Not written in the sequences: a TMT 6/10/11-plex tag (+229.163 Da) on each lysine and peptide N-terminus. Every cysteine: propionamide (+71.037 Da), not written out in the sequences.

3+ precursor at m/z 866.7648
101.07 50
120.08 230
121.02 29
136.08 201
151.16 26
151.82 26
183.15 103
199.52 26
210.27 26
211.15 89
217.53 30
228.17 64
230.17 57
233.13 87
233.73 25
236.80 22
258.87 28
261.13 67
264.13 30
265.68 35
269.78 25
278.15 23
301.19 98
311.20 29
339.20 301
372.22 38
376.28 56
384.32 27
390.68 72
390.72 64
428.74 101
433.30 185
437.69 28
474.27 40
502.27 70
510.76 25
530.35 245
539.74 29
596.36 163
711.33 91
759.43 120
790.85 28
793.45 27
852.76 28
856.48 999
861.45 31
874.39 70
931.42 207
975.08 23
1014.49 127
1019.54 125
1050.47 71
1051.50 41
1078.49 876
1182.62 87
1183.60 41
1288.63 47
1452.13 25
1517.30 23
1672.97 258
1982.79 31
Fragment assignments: y5 = 856.48 | b8 = 1078.49 | internal PLQ = 339.20 | imm F = 120.08 | b7 = 931.42 | imm Y = 136.08 | y2 = 433.30 | y3 = 596.36 | b8-CH4SO = 1014.49 | y6 = 1019.54 | y4 = 759.43 | internal PL-CO = 183.15 | y5^2 = 428.74 | b5 = 711.33 | internal PL = 211.15 | y7 = 1182.62 | internal YP-CO = 233.13 | internal PLQY = 502.27 | b6 = 874.39 | internal YP = 261.13 | intact tag = 230.17 | y1 = 376.28 | imm Q = 101.07 | b10 = 1288.63
Ranked matches:
* GM[Oxidation]GGYYGFPLQYYPYYGK, 99%
Modifications: oxidation on M2
Calculated mass: 2597.2707 Da
Mass error: +0.7 ppm
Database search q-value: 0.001
Protein: Sodium/potassium-transporting ATPase subunit beta-1 (Atp1b1, P14094)
Location: 232-249
Organism: Mus musculus
Specificity: one end was not made by the enzyme

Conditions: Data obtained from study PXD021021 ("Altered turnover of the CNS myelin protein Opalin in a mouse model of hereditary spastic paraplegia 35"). Origin (species): Mus musculus. Experimental condition: material: brain myelin; mixed conditions: wild type and FA2H knockout at 6, 13 and 17 months. Proteolysis was carried out with trypsin. Instrument = LTQ Orbitrap Velos. The peak lists were processed by MaxQuant, which moves fragments of known charge to their 1+ m/z.